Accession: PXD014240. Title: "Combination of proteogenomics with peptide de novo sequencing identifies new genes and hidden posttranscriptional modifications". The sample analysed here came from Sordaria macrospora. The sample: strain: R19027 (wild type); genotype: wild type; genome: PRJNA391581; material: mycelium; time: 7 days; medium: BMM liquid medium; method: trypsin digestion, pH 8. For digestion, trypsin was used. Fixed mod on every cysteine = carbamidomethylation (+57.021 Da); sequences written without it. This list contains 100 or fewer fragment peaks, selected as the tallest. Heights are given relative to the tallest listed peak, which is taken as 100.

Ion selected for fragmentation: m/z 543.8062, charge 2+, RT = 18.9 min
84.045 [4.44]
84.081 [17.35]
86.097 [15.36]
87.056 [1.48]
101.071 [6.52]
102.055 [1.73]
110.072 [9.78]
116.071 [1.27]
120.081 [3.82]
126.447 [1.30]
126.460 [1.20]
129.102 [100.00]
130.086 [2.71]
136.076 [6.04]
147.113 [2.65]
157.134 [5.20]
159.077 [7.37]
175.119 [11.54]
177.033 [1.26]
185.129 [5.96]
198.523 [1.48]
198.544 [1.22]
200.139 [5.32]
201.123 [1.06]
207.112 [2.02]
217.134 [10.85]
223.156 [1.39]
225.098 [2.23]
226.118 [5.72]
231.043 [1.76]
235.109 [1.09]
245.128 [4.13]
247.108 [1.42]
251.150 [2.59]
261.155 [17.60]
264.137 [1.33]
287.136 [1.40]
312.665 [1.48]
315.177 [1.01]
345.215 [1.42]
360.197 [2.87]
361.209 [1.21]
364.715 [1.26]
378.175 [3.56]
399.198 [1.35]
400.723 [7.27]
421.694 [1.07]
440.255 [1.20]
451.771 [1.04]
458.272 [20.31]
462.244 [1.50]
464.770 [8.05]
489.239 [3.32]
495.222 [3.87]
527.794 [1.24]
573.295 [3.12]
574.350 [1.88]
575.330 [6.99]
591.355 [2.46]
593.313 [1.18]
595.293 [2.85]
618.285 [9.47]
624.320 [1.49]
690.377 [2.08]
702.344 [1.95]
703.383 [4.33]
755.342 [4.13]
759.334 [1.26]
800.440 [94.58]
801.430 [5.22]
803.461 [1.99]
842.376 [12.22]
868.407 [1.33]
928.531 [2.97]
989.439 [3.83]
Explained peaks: 175.119: y1 +R; 462.244: y3 +TW; 575.330: y4 +L; 703.383: y5 +Q; 800.440: y6 +P; 400.723: y6++; 928.531: y7 +K; 464.770: y7++; 159.077: b2 +SA; 84.045: imm. Q-NH3; 84.081: imm. K-NH3; 86.097: imm. L/I; 101.071: imm. Q
Putative IDs: {"SAKPQLTWR": "firm, 99%"}
PTMs: none; Elemental formula: C49H79N15O13; Share of listed intensity explained: 38%; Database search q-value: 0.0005; Protein match: TauD/TfdA-like domain-containing protein (SMACR_05898, A0A8S9A128); Protein positions: 493-501; Stretches of unproven order: S1-A2, T7-W8